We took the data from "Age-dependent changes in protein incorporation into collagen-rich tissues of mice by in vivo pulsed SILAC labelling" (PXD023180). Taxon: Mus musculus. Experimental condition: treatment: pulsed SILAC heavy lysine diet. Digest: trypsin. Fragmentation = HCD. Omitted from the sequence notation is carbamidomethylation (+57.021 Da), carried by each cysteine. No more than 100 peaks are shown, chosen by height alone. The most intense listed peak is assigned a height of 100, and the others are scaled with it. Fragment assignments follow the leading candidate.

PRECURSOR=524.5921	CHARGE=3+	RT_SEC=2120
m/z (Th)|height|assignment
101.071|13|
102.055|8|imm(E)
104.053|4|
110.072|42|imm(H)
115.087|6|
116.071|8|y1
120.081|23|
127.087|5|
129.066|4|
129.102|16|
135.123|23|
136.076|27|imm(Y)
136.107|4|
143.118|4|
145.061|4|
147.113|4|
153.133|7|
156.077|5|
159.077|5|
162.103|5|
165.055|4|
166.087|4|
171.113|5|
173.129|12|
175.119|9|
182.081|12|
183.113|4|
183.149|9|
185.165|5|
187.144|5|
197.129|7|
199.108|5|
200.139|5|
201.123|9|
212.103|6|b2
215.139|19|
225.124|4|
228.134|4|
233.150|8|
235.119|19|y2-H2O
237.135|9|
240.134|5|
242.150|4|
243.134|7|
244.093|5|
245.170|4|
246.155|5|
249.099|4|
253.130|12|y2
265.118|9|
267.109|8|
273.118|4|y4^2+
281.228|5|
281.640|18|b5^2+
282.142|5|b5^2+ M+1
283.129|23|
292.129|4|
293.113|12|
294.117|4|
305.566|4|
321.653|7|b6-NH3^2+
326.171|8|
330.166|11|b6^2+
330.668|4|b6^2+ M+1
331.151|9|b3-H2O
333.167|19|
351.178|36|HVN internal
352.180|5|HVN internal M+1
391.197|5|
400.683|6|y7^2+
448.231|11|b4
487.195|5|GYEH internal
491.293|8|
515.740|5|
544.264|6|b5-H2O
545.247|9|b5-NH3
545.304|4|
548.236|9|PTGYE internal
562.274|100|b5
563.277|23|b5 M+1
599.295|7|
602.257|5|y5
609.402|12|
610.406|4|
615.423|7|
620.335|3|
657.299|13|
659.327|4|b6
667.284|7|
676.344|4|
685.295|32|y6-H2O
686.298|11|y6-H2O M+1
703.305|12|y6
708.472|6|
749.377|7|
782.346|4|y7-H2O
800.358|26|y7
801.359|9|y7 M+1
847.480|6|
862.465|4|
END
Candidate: NPHVNPLPTGYEHP
Certainty: 0.99
PTMs: none
Monoisotopic mass: 1570.7528 Da
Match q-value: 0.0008
Source protein: Cytochrome c oxidase subunit 6A2, mitochondrial (Cox6a2, P43023)
Residues: 84-97
Organism: Mus musculus
Measured neutral mass: 1570.754 Da
Termini: one end was not made by the enzyme